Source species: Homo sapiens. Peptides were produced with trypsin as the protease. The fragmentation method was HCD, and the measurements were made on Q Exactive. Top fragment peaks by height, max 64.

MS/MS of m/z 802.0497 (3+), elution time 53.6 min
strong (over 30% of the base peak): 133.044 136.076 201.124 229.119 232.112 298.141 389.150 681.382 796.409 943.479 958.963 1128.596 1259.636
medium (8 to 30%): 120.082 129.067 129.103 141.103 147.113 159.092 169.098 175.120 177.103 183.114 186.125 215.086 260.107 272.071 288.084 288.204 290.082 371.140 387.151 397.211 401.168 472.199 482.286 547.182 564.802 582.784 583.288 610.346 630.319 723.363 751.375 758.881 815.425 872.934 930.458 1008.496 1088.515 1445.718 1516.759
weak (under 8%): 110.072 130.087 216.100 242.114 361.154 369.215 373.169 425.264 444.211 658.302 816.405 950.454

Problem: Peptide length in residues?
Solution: Residue count: 20.

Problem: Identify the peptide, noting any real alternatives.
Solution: VEC[Carbamidomethyl]VGDDIAWMK[Carbamidomethyl]FDAQGHLR (confidence 90%)

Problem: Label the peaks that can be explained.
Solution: 110.072 imm. H, 120.082 imm. F, 133.044 imm. C(cam), 159.092 imm. W, 175.120 y1, 201.124 a2, 229.119 b2, 232.112 int(C[Carbamidomethyl]V-CO), 260.107 int(C[Carbamidomethyl]V), 272.071 int(EC[Carbamidomethyl]-H2O), 288.084 int(GDD), 288.204 y2, 290.082 int(EC[Carbamidomethyl]), 361.154 a3, 371.140 b3-H2O, 387.151 int(VGDD), 389.150 b3, 401.168 int(GDDI), 425.264 y3, 482.286 y4, 564.802 y9++, 610.346 y5, 630.319 y10++, 681.382 y6, 723.363 y11++, 758.881 y12++, 796.409 y7, 815.425 y13++, 872.934 y14++, 930.458 y15++, 943.479 y8, 950.454 y16-NH3++, 958.963 y16++, 1008.496 y17++, 1088.515 y18++, 1128.596 y9, 1259.636 y10, 1445.718 y11, 1516.759 y12

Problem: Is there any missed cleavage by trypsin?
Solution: It has none.